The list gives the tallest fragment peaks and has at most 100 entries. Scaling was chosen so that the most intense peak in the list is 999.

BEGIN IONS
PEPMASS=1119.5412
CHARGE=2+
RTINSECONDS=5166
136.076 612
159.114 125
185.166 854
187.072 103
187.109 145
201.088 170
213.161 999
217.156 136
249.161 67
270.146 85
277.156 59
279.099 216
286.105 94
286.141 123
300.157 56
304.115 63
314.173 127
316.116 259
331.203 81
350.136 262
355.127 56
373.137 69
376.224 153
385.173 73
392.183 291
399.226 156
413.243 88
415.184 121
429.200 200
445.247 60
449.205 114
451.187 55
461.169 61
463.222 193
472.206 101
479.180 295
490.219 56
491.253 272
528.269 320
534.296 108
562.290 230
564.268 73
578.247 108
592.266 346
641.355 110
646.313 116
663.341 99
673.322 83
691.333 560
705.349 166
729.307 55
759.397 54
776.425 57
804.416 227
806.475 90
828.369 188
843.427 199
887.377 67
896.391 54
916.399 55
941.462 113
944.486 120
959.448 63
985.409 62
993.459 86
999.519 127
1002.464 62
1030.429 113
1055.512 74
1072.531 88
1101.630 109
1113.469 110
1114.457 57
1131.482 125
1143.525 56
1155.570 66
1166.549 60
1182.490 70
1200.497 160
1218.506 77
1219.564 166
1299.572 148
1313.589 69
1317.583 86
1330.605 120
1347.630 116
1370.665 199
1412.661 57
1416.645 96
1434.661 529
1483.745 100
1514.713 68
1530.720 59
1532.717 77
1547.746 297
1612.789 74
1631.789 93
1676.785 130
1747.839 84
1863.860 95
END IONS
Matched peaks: 217.16: y(2)+ | 843.43: y(8)+ | 1072.53: y(10)+ | 1219.56: y(11)+ | 1347.63: y(12)+ | 1434.66: y(13)+ | 1547.75: y(14)+ | 1676.79: y(15)+ | 1747.84: y(16)+ | 213.16: b(2)+ | 376.22: b(3)+ | 491.25: b(4)+ | 562.29: b(5)+ | 691.33: b(6)+ | 804.42: b(7)+ | 1166.55: b(10)+ | 1532.72: b(13)+ | 1631.79: b(14)+ | 1055.51: y(10)-NH3+ | 1155.57: y(11)-CH4SO+ | 1330.61: y(12)-NH3+ | 1370.67: y(13)-CH4SO+ | 1416.65: y(13)-H2O+ | 1483.75: y(14)-CH4SO+ | 1530.72: y(14)-NH3+ | 1612.79: y(15)-CH4SO+ | 673.32: b(6)-H2O+ | 1514.71: b(13)-H2O+ | 959.45: b(17)-NH3++ | 185.17: a(2)+ | 534.30: a(5)+ | 663.34: a(6)+ | 776.43: a(7)+ | 159.11: internal VS-CO | 187.07: internal DA | 187.11: internal VS | 201.09: internal AE | 249.16: internal LY-CO | 277.16: internal LY | 279.10: internal YD | 286.11: internal SDT-H2O | 304.12: internal SDT | 314.17: internal AEL | 316.12: internal DAE | 350.14: internal YDA | 392.18: internal LYD | 429.20: internal DAEL | 463.22: internal LYDA | 479.18: internal YDAE | 136.08: immonium Y
Likeliest peptide: VLYDAELSQM[Oxidation]QTHVSDTSVV (99%)
Modified residues: oxidation on M10; Precursor error: +7.0 ppm; Matched intensity: 66%; Backbone bonds with an ion: 13 of 19; Protein match: Keratin, type II cytoskeletal 4 (KRT4, P19013); Protein positions: 274-293; Taxon: Homo sapiens; Precursor neutral mass: 2237.068 Da; Residues whose order the peaks leave open: V1-L2, Q11-T12, S15-S18

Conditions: Derived from Homo sapiens. Conditions of this sample: material: saliva; clinical group: healthy. Ions fragmented via HCD.